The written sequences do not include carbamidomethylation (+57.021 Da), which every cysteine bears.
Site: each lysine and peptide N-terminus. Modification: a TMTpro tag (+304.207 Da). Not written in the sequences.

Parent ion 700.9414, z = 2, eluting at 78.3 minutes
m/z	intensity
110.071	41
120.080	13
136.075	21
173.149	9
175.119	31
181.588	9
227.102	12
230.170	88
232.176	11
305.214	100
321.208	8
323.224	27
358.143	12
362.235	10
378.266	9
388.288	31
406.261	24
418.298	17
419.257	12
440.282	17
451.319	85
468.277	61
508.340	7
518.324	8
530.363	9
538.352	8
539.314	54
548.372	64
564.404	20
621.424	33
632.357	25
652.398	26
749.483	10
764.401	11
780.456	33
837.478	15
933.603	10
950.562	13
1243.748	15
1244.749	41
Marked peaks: Y immonium (136.075), whole tag (305.214), a1 (440.282), y1 (451.319), b1 (468.277), b2 (539.314), y2 (564.404), y3 (621.424), b3 (652.398), y4 (749.483), b4 (780.456), b5 (837.478), y6 (933.603), b6 (950.562)
Candidate peptides: {"YAIQGLK": "99%"}
Formula: C53[13C]14H111N11[15N]4O16 | Monoisotopic mass: 1399.8684 Da | Matched intensity: 48% | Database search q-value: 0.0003 | Protein: Matrix metalloproteinase-14 (Mmp14, P53690) | Order not shown by the fragments: none

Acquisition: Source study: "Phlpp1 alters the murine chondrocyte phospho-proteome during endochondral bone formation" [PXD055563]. Origin (species): Mus musculus. Sample conditions: material: chondrocytes; extract: total protein (unenriched); fraction: 05. Enzymatic digestion was performed using trypsin. Instrument of acquisition: Orbitrap Fusion Lumos.